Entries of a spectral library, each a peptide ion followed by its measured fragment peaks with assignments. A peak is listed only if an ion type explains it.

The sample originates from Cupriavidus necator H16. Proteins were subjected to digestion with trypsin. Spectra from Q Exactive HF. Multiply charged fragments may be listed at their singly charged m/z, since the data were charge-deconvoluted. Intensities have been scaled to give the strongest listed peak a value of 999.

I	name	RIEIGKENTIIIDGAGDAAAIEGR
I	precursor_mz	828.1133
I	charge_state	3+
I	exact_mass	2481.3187
      M/Z    Height     label
  112.087        64 imm. R-17
  173.056        57 internal-DG
  175.119       116        y1
  185.129        57 internal-AI
  187.144       116 internal-TI-28
  197.128        60 internal-TI-18
  198.086        66 internal-NT-18
  199.180       198 internal-II-28
  215.139        65 internal-TI
  216.098       122 internal-NT
  226.083        61 internal-EN-18
  227.175       107 internal-II
  229.120        54   y4-17^2
  232.141       383        y2
  244.093        66 internal-EN
  270.193        86        b2
  344.161        53     y3-17
  361.181       143        y3
  399.236       290        b3
  512.321       246        b4
  545.303       154        y5
  569.338       147        b5
  616.342       116        y6
  687.382       438        y7
  697.432       139        b6
  826.478        79        b7
  859.430       352        y9
  930.463       238       y10
  940.515        97        b8
  987.487       999       y11
 1102.516       673       y12
 1154.646        66       b10
 1215.605       665       y13
 1328.692       393       y14
$$$$
P(correct): 99%

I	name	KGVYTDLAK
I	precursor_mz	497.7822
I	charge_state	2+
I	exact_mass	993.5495
      M/Z    Height     label
  101.107        94        a1
  129.102       999     y1-18
  130.087       397     y1-17
  136.076       222    imm. Y
  147.113       371        y1
  169.097       102     b2-17
  186.124        39        b2
  218.150       202        y2
  265.117        57 internal-YT
  267.184        43     b3-18
  285.192        48        b3
  331.232       109        y3
  380.144        41 internal-YTD
  547.305        58        y5
  664.326        65        b6
  710.373        94        y6
  866.463       124        y8
$$$$
P(correct): 99%